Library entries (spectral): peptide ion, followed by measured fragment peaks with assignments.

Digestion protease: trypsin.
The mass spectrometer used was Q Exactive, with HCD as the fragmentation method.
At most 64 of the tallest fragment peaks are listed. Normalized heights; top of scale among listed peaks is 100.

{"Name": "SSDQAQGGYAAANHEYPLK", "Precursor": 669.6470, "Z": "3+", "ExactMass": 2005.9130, "mass_to_charge": [147.076, 147.113, 173.092, 175.072, 175.119, 197.128, 201.123, 229.118, 230.113, 242.150, 244.093, 272.087, 307.124, 312.155, 313.222, 315.202, 325.187, 328.187, 341.218, 343.198, 357.249, 383.193, 397.244, 399.224, 414.272, 424.255, 440.214, 442.266, 454.231, 458.225, 470.258, 472.242, 489.192, 506.651, 512.273, 515.655, 520.313, 525.304, 526.290, 541.336, 543.314, 545.270, 553.298, 557.293, 565.687, 571.308, 574.692, 596.701, 618.314, 625.361, 642.382, 652.370, 660.310, 661.325, 695.842, 721.391, 750.867, 751.359, 759.867, 795.389, 971.497, 1042.532, 1113.560, 1390.676], "int": [11, 12, 9, 11, 13, 9, 14, 16, 14, 16, 19, 9, 12, 13, 11, 12, 16, 12, 16, 29, 22, 14, 11, 10, 14, 31, 31, 42, 19, 25, 13, 12, 9, 10, 9, 69, 9, 9, 13, 12, 31, 13, 90, 20, 15, 100, 21, 11, 13, 15, 16, 38, 9, 11, 32, 8, 11, 30, 12, 20, 11, 16, 9, 10], "annotation": ["a2", "y1", "", "b2", "", "", "", "", "", "", "", "b3-H2O", "", "", "", "", "", "", "", "", "y3", "", "", "", "", "", "", "", "", "", "", "", "b5", "", "", "", "y4", "", "", "", "", "", "", "y10^2+", "", "", "", "", "", "", "", "", "", "", "y13^2+", "", "y14-H2O^2+", "y14-NH3^2+", "y14^2+", "y15^2+", "y8", "y9", "y10", "y13"]}
Estimated probability: 99%